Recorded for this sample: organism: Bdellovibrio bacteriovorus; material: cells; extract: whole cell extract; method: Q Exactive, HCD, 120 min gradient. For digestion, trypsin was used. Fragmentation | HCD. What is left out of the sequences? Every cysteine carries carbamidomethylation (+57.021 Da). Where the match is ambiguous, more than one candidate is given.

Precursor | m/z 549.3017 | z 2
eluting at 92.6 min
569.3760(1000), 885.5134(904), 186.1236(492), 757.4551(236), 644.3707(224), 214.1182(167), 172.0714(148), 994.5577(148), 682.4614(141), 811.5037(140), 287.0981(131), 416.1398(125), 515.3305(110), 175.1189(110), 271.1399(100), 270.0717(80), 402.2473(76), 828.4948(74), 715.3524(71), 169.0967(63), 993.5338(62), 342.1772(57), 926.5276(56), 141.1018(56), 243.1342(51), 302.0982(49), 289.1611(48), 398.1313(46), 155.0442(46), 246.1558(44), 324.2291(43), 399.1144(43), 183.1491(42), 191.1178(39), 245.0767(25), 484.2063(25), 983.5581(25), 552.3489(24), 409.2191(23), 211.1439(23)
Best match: NGDEIPLIAR
P(correct): 99%
Next best: none found
PTMs: none | Chemical formula: C47H80N14O16 | Mass error: +1.1 ppm | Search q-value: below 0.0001 | Protein match: Integral HD domain-containing protein (B9G79_07115, A0A1Z3N7E1) | Organism: Bdellovibrio bacteriovorus
Ions assigned:
155.0442  b2-NH3
172.0714  b2
175.1189  y1
183.1491  int IP-CO
211.1439  int IP
243.1342  int EI
245.0767  int DE
246.1558  y2
270.0717  b3-NH3
287.0981  b3
302.0982  int GDE
324.2291  int IPL
398.1313  b4-H2O
399.1144  b4-NH3
416.1398  b4
552.3489  y5-NH3
569.3760  y5
682.4614  y6
811.5037  y7
926.5276  y8
983.5581  y9